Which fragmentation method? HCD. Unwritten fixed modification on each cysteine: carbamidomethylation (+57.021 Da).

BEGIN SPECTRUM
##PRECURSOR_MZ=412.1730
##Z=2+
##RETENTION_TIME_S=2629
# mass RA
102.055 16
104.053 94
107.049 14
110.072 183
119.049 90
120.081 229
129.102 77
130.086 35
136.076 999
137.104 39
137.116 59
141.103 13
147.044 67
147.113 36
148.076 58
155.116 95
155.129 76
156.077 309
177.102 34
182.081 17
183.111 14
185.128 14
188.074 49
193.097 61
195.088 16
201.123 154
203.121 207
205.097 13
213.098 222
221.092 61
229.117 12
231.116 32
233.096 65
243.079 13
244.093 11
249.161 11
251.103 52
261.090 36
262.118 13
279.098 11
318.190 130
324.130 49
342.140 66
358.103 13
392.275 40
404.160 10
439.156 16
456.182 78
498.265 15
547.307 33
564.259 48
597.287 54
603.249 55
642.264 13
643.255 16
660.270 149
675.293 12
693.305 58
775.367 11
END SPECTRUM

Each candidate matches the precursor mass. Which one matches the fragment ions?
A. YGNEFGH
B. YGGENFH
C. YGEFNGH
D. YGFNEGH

Answer D: YGFNEGH.

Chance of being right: 99%
Peak annotations: 156.077: y1 +H; 213.098: y2 +G; 342.140: y3 +E; 456.182: y4 +N; 603.249: y5 +F; 660.270: y6 +G; 221.092: b2 +YG; 195.088: y2-H2O; 324.130: y3-H2O; 439.156: y4-NH3; 642.264: y6-H2O; 193.097: a2; 177.102: internal-GF-CO; 205.097: internal-GF; 244.093: internal-NE; 262.118: internal-FN; 102.055: immonium E; 110.072: immonium H; 120.081: immonium F; 136.076: immonium Y